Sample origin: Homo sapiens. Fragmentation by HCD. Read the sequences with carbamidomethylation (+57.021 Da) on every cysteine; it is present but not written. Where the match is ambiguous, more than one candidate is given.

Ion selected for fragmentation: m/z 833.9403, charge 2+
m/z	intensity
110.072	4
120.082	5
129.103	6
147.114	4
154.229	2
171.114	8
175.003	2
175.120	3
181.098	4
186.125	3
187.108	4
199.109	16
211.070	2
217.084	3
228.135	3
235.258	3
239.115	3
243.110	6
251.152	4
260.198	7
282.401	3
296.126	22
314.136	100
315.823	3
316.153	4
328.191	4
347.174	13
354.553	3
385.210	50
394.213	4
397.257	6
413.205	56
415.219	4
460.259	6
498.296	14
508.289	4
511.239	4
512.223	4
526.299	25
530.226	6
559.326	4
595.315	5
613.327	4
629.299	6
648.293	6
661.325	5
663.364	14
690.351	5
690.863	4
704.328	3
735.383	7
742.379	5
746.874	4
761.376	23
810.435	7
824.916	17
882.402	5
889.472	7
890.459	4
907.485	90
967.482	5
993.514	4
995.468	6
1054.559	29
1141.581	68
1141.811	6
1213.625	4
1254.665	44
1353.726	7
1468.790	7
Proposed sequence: PTDVLSFPFHEHLK
Certainty: firm, 99%
Calculated mass: 1665.8515 Da
Precursor error: +8.7 ppm
Explained intensity: 81%
Bonds covered: 11 of 13
Species: Homo sapiens
Measured neutral mass: 1665.866 Da
Fragment assignments: {"147.114": "y1", "260.198": "y2", "397.257": "y3", "526.299": "y4", "663.364": "y5", "810.435": "y6", "907.485": "y7", "1054.559": "y8", "1254.665": "y10", "1353.726": "y11", "1468.790": "y12", "199.109": "b2", "314.136": "b3", "413.205": "b4", "613.327": "b6", "1141.581": "b10", "704.328": "b12 2+", "129.103": "y1-H2O", "508.289": "y4-H2O", "889.472": "y7-H2O", "890.459": "y7-NH3", "181.098": "b2-H2O", "296.126": "b3-H2O", "595.315": "b6-H2O", "742.379": "b7-H2O", "171.114": "a2", "385.210": "a4", "824.916": "p-H2O 2+", "217.084": "TD internal", "251.152": "HL internal", "316.153": "TDV internal", "328.191": "DVL internal", "415.219": "DVLS internal", "648.293": "PFHEH internal", "761.376": "PFHEHL internal", "110.072": "Imm-H", "120.082": "Imm-F"}